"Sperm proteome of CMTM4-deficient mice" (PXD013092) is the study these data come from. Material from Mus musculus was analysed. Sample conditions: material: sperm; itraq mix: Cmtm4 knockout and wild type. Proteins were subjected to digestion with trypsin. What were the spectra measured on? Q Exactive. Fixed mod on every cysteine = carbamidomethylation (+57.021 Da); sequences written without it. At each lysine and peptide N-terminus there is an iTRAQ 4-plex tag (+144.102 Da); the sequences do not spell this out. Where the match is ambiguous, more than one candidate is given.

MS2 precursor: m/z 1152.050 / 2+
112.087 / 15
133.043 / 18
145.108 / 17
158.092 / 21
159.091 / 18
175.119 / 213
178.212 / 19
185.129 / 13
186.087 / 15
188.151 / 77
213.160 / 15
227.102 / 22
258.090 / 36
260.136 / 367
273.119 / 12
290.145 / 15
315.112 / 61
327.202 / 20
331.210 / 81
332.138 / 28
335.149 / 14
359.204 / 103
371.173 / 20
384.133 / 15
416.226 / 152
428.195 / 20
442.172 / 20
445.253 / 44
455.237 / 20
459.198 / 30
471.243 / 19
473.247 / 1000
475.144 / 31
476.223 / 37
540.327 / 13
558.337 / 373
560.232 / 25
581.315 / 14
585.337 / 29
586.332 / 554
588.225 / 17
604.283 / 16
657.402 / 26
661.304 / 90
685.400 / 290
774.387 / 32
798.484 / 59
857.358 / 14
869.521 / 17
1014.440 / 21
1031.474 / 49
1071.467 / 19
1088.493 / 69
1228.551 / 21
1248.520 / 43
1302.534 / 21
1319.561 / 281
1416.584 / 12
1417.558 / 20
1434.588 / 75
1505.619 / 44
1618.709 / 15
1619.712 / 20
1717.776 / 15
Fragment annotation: {"y1": 175.119, "y2": 290.145, "y3": 476.223, "y4": 604.283, "y5": 661.304, "y6": 774.387, "y8": 1031.474, "y9": 1088.493, "y10": 1248.520, "y11": 1319.561, "y12": 1434.588, "y13": 1505.619, "y14": 1618.709, "y15": 1717.776, "b1": 260.136, "b2": 359.204, "b3": 416.226, "b4": 473.247, "b5": 586.332, "b6": 685.400, "b7": 798.484, "b8": 869.521, "y1-NH3": 158.092, "y2-NH3": 273.119, "y3-NH3": 459.198, "y8-NH3": 1014.440, "y9-NH3": 1071.467, "y11-NH3": 1302.534, "y12-H2O": 1416.584, "y12-NH3": 1417.558, "b4-H2O": 455.237, "a2": 331.210, "a4": 445.253, "a5": 558.337, "a6": 657.402, "internal LA": 185.129, "internal GQ": 186.087, "internal IV": 213.160, "internal PC": 258.090, "internal CGP": 315.112, "internal VGGI": 327.202, "internal PCI": 371.173, "internal GPCI": 428.195, "internal CGPC": 475.144, "Imm-R-NH3": 112.087, "Imm-C(cam)": 133.043, "Imm-W": 159.091, "cleaved tag": 145.108, "y14 13C": 1619.712}
Best match: DVGGIVLAN(deam)ACGPCIGQWDR - confident
Modifications: deamidation on N9 | Formula: C95[13C]3H155N28[15N]O31S2 | Intensity explained: 93% | Cleavages seen: 18 of 19 | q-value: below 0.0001 | From protein: Aconitate hydratase, mitochondrial (Aco2, Q99KI0) | Position in protein: 438-457 | Organism: Mus musculus | Observed mass: 2302.085 Da